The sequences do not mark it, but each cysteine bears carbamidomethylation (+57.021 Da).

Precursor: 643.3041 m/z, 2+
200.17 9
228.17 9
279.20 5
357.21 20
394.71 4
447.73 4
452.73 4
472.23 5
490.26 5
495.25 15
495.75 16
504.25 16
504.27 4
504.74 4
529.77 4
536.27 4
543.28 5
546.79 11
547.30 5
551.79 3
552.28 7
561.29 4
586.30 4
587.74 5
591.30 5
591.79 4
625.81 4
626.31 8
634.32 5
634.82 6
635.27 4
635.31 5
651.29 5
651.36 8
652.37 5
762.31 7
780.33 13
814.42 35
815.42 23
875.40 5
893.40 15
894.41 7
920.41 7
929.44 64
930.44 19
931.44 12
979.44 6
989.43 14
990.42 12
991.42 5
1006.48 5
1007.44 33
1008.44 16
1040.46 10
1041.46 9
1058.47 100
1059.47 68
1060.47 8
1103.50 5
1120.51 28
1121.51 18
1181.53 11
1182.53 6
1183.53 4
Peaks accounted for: 279.20 (y2 +IF); 495.25 (y4 +ES); 651.36 (y5 +R); 814.42 (y6 +Y); 929.44 (y7 +D); 1058.47 (y8 +E); 529.77 (y8++); 586.30 (y9++ +L); 228.17 (b2 +NL); 357.21 (b3 +E); 472.23 (b4 +D); 920.41 (b7 +YRE); 1007.44 (b8 +S); 504.25 (b8++); 1120.51 (b9 +I); 1040.46 (y8-H2O); 989.43 (b8-H2O); 1103.50 (b9-NH3); 200.17 (a2); 979.44 (a8); 815.42 (y6 13C); 930.44 (y7 13C); 1008.44 (b8 13C); 1059.47 (y8 13C); 1121.51 (b9 13C)
Putative IDs:
#1 NLEDYRESIF (0.99)
Mods: none | Chemical formula: C57H84N14O20 | Theoretical neutral mass: 1284.5986 Da | Precursor error: -3.9 ppm | Matched intensity: 68% | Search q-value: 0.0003 | Protein match: Acidic leucine-rich nuclear phosphoprotein 32 family member E (ANP32E, Q9BTT0) | Organism: Homo sapiens | Neutral mass: 1284.594 Da | Specificity: one end was not made by the enzyme | Order taken from the database: none

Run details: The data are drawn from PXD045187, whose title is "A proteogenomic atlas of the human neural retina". The material is from Homo sapiens. The sample: material: neural retina; clinical group: healthy (no visual impairment). Proteins were cut into peptides with chymotrypsin. Note that the instrument was timsTOF Pro 2. Expect fragment mass errors of up to 0.5 m/z.